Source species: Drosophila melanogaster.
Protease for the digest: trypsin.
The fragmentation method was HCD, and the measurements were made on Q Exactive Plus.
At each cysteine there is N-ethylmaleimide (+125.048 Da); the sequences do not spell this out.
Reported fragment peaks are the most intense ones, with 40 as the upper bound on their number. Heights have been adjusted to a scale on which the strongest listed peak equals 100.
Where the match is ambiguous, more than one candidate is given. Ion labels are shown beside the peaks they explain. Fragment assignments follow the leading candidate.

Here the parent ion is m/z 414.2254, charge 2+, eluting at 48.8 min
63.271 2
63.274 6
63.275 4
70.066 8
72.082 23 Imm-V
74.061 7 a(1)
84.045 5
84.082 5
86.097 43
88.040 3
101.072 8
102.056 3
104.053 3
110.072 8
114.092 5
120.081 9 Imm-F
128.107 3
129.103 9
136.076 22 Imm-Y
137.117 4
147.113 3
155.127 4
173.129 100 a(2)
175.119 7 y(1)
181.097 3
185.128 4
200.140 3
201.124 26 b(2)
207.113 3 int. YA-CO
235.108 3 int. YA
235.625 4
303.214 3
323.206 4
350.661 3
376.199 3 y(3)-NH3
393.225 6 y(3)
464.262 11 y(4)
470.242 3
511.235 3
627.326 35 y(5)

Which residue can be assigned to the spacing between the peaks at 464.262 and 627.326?
Spacing 163.064 -> tyrosine (Y), residue mass 163.063.

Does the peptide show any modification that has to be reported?
No.

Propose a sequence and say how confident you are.
* TVYAFAR - 95%

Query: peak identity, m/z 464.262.
Identity of m/z 464.262: y(4) - the last 4 residues (AFAR), charge 1+.

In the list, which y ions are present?
y1, y3, y4 and y5.

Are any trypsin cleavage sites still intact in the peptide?
There are none.